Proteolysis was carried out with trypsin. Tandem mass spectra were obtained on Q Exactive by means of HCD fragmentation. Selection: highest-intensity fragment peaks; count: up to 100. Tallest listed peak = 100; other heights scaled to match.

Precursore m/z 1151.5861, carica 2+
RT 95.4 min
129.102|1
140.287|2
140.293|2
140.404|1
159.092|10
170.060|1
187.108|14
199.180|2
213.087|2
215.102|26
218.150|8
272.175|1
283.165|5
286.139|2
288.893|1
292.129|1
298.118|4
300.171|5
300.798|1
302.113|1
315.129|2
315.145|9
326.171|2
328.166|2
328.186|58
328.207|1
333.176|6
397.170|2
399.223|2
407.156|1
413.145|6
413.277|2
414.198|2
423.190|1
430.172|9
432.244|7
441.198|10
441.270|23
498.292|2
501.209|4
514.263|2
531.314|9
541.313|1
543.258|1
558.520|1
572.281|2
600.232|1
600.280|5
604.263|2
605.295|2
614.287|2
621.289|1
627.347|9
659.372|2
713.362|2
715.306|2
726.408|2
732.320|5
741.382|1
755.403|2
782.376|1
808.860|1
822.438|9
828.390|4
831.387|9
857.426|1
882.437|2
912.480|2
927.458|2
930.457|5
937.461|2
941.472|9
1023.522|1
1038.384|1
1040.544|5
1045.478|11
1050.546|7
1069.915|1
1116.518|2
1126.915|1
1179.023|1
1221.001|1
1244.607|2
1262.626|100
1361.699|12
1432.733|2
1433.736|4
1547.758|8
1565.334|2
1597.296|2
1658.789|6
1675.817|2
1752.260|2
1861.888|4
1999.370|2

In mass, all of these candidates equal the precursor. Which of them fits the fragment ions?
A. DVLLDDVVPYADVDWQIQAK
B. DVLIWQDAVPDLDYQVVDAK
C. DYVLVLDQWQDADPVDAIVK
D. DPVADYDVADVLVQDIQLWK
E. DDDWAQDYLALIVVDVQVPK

(B)
Matched b and y ions per candidate: 5 for A, 21 for B, 1 for C, 1 for D and 0 for E.

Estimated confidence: 0.99
Assigned peaks: y1-H2O at 129.10 | Imm-W at 159.09 | a2 at 187.11 | int PD at 213.09 | b2 at 215.10 | y2 at 218.15 | int IW-CO at 272.18 | int DAV at 286.14 | int YQ at 292.13 | int IW at 300.17 | int QDA at 315.13 | int WQ at 315.15 | int PDL at 326.17 | b3 at 328.19 | y3 at 333.18 | int DYQ at 407.16 | a4 at 413.28 | int QDAV at 414.20 | int WQD at 430.17 | y4 at 432.24 | int PDLD at 441.20 | b4 at 441.27 | int WQDA at 501.21 | y5 at 531.31 | int LIWQ at 541.31 | int IWQD at 543.26 | int PDLDY at 604.26 | b5 at 627.35 | y6 at 659.37 | int PDLDYQ at 732.32 | b6 at 755.40 | y7 at 822.44 | y8 at 937.46 | b8 at 941.47 | b9-NH3 at 1023.52 | b9 at 1040.54 | y9 at 1050.55 | y11-H2O at 1244.61 | y11 at 1262.63 | y12 at 1361.70 | y13 at 1432.73 | y14 at 1547.76 | y15-NH3 at 1658.79 | y15 at 1675.82 | y16 at 1861.89